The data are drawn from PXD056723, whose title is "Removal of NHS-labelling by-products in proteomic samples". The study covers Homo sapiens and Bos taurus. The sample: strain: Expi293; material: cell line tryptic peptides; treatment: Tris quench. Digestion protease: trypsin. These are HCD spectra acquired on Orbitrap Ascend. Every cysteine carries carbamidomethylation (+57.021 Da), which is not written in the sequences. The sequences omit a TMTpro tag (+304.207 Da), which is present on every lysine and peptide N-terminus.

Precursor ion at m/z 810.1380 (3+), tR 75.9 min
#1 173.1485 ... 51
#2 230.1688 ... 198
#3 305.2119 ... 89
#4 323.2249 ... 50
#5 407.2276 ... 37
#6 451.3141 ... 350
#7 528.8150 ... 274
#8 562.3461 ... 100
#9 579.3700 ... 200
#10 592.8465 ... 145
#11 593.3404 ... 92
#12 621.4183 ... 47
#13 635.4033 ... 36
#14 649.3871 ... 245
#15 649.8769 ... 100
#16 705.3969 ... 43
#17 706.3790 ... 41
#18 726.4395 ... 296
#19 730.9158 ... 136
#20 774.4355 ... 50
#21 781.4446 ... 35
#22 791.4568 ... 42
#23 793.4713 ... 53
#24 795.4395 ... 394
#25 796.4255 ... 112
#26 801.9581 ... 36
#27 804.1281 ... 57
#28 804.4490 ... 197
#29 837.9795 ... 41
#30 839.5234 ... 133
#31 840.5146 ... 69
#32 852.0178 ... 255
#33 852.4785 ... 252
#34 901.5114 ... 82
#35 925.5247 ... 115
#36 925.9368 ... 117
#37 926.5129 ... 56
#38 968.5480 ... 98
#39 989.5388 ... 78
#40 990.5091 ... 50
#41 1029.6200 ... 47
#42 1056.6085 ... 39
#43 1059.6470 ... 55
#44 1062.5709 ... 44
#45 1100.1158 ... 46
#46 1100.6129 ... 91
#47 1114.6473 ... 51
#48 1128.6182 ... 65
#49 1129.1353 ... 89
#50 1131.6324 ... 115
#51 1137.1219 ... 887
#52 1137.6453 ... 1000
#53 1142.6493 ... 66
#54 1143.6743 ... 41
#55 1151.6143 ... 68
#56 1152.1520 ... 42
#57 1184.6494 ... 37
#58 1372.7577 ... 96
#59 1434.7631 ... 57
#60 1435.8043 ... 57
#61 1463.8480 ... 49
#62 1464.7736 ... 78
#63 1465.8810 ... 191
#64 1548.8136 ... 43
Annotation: 451.3141 = y1 +K; 579.3700 = y2 +Q; 726.4395 = y3 +F; 839.5234 = y4 +I; 968.5480 = y5 +E; 1131.6324 = y6 +Y; 1372.7577 = y8 +QI; 1056.6085 = b4; 528.8150 = b4^2; 592.8465 = b5^2 +Q; 649.3871 = b6^2 +I; 730.9158 = b7^2 +Y; 795.4395 = b8^2 +E; 925.5247 = b10^2 +IF; 989.5388 = b11^2 +Q; 562.3461 = y2-17; 804.1281 = precursor-18^3; 804.4490 = precursor-17^3; 305.2119 = tag ion
Top candidate: GFKDQIYEIFQK - firm, 99%
Modified residues: only the fixed ones | Elemental formula: C96[13C]21H181N19[15N]6O29 | Theoretical neutral mass: 2427.3984 Da | Matched intensity: 38% | Bonds covered: 8 of 11 | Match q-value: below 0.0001 | Protein: Eukaryotic initiation factor 4A-II (EIF4A2, Q14240)